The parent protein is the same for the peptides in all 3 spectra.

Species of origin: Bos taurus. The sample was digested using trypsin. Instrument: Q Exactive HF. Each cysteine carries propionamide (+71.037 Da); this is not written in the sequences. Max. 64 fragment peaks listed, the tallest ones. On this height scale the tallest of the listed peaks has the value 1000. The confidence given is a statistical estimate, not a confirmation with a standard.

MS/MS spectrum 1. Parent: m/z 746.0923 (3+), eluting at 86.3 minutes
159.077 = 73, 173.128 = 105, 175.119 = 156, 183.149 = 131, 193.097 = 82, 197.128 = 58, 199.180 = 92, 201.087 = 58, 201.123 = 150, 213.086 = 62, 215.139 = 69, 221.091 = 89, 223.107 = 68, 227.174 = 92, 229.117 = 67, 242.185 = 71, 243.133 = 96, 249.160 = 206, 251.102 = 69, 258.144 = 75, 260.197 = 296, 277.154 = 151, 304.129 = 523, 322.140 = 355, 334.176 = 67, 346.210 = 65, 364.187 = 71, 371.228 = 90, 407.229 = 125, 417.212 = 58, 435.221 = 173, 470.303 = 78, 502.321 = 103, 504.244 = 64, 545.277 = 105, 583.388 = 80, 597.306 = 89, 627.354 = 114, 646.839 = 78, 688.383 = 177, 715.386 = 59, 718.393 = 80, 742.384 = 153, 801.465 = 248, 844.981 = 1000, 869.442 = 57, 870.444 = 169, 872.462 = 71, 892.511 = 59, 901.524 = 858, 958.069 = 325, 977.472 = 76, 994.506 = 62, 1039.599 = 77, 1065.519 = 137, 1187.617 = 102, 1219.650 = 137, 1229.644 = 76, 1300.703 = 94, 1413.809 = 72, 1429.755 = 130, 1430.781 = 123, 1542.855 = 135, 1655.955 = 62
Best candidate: ASYLLSLLRPQIYSELELK (99%)
Annotation: 844.981: y14^2; 901.524: y15^2; 304.129: b3-H2O; 322.140: b3; 958.069: y16^2; 260.197: y2; 801.465: y13^2; 249.160: internal YL-CO; 688.383: y11^2; 435.221: b4; 277.154: internal YL; 201.123: internal LS; 1219.650: y10; 407.229: a4; 173.128: internal LS-CO; 502.321: y4; 243.133: internal EL; 227.174: internal LL; 199.180: internal LL-CO; 371.228: y3-H2O; 718.393: y6; 1039.599: y17^2; 159.077: b2; 242.185: y2-H2O; 364.187: internal SYL; 215.139: internal EL-CO; 251.102: internal SY; 223.107: internal SY-CO; 892.511: y15-H2O^2; 417.212: b4-H2O

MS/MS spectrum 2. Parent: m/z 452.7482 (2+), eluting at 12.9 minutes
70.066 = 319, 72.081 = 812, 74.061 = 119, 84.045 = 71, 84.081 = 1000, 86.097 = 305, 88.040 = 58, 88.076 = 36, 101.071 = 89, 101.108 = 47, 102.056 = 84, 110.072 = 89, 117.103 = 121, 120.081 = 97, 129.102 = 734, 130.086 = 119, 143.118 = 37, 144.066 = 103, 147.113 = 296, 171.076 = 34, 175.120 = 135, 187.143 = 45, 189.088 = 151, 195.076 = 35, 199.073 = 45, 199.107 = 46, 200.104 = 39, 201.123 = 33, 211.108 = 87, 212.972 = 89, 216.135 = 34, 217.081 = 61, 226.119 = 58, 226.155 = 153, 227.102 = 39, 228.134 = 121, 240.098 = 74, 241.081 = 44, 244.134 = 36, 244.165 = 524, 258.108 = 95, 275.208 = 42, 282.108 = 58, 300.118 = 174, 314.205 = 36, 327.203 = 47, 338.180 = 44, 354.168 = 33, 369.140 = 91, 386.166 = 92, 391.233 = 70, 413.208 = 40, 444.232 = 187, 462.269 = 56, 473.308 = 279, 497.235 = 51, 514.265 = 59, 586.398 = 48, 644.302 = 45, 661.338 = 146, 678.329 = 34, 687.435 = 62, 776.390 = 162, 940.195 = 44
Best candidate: KDAQAFPK (99%)
Annotation: 84.081: K-NH3 immonium; 129.102: y1-H2O; 244.165: y2; 70.066: P immonium; 147.113: y1; 444.232: precursor-NH3^2; 776.390: y7; 226.155: y2-H2O; 661.338: b6; 130.086: y1-NH3; 120.081: F immonium; 386.166: internal DAQA; 101.071: Q immonium; 84.045: Q-NH3 immonium; 391.233: y3; 514.265: b5; 226.119: b2-H2O; 88.040: D immonium; 462.269: y4; 497.235: b5-NH3; 101.108: a1; 644.302: b6-NH3; 227.102: b2-NH3; 216.135: a2

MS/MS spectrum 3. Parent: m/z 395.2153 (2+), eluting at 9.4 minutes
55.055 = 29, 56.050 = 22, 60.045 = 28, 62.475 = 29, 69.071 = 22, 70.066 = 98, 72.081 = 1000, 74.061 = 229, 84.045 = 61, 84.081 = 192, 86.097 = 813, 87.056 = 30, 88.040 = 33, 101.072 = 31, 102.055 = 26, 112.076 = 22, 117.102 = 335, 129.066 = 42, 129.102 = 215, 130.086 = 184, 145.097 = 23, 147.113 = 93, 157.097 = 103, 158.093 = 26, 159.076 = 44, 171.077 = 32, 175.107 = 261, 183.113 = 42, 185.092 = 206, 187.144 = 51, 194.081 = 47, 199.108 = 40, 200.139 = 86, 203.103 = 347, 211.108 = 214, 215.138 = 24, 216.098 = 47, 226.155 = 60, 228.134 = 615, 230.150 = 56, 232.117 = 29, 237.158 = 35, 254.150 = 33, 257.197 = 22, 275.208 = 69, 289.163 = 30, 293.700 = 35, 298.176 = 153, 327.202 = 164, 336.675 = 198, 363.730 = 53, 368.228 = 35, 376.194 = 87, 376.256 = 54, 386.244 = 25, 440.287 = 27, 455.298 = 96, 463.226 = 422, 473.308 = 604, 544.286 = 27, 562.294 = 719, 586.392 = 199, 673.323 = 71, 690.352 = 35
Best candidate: VQVSSGGR (99%)
Annotation: 72.081: V immonium; 562.294: y6; 228.134: b2; 463.226: y5; 211.108: b2-NH3; 336.675: y7-H2O^2; 327.202: b3; 376.194: y4; 200.139: a2; 673.323: y7-NH3; 84.045: Q-NH3 immonium; 690.352: y7; 101.072: Q immonium; 289.163: y3; 232.117: y5^2; 60.045: S immonium; 544.286: y6-H2O; 158.093: y1-NH3

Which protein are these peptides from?
Pyridine nucleotide-disulfide oxidoreductase domain-containing protein 2 (PYROXD2, Q3MHH6).

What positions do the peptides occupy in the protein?
ASYLLSLLRPQIYSELELK (87-105), KDAQAFPK (154-161), VQVSSGGR (314-321).

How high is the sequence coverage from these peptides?
6% (35 of 581 residues).